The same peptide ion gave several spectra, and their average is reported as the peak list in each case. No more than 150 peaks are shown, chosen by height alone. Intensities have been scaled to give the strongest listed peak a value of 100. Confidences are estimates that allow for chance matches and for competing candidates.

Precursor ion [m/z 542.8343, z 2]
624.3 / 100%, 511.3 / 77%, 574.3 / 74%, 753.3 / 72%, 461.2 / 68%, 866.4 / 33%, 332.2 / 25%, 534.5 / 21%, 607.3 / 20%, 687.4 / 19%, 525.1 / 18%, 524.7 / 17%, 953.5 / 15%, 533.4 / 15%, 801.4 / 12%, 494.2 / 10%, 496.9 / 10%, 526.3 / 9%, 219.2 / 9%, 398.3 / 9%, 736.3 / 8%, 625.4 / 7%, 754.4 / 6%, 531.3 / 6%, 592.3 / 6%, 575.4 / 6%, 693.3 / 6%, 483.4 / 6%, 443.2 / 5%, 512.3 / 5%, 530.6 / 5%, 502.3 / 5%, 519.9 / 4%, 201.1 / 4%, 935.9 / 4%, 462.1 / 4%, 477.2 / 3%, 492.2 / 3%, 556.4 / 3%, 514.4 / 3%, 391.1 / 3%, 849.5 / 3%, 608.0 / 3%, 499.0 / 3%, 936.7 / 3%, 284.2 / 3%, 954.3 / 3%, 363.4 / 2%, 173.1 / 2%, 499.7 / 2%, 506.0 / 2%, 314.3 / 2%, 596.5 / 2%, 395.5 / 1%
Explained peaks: 219.2 is y2 +SL, 332.2 is y3 +L, 461.2 is y4 +E, 574.3 is y5 +L, 687.4 is y6 +I, 801.4 is y7 +N, 284.2 is b3 +GIL, 398.3 is b4 +N, 511.3 is b5 +I, 624.3 is b6 +L, 753.3 is b7 +E, 866.4 is b8 +L, 953.5 is b9 +S, 201.1 is y2-H2O, 443.2 is y4-H2O, 494.2 is b5-NH3, 607.3 is b6-NH3, 736.3 is b7-NH3, 849.5 is b8-NH3, 462.1 is y4 isotope, 512.3 is b5 isotope, 575.4 is y5 isotope, 625.4 is b6 isotope, 754.4 is b7 isotope
Suggested sequence: GILNILELSL
Certainty: 99%
PTMs: none
Formula: C50H89N11O15
Theoretical neutral mass: 1083.6540 Da
Backbone bonds with an ion: 7 of 9
Source protein: Vitellogenin-1 (VTG1, P87498)
Order not shown by the fragments: G1-L3

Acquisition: The sample was obtained from Gallus gallus. The data were collected using CID fragmentation. Low-resolution MS/MS; allow 0.5 m/z on fragment masses.